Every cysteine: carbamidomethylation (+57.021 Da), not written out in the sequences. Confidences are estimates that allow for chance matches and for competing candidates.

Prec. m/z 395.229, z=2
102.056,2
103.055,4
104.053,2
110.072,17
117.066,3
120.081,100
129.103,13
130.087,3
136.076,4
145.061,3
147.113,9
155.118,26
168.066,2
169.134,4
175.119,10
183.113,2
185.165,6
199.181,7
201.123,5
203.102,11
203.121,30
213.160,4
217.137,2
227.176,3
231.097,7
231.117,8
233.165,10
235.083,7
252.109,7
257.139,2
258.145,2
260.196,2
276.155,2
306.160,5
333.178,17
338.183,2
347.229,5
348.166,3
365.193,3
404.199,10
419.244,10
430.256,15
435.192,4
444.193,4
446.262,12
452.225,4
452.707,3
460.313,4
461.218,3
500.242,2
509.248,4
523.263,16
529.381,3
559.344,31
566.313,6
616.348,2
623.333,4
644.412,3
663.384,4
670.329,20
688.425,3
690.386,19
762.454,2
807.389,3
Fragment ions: 147.113 -> y1, 276.155 -> y2, 333.178 -> y3, 446.262 -> y4, 559.344 -> y5, 690.386 -> y6, 231.117 -> b2, 129.103 -> y1-H2O, 130.087 -> y1-NH3, 258.145 -> y2-H2O, 203.121 -> a2, 102.056 -> immonium E, 104.053 -> immonium M
Peptide candidates:
* VMLIGEK (99%)
Elemental formula: C35H64N8O10S; Intensity explained: 27%; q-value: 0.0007; Organism: Mus musculus; Precursor neutral mass: 788.443 Da
Likely also present: FLNHFANYR/3 at m/z 394.53, with 175.119 -> y1, 338.183 -> y2, 452.225 -> y3, 523.263 -> y4, 670.329 -> y5, 807.389 -> y6

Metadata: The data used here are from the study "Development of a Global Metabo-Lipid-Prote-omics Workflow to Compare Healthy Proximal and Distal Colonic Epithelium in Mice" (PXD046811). The biological source of the sample is Mus musculus. Protease used: trypsin. Mass spectrometer: Q Exactive HF-X. Fragmentation method: HCD.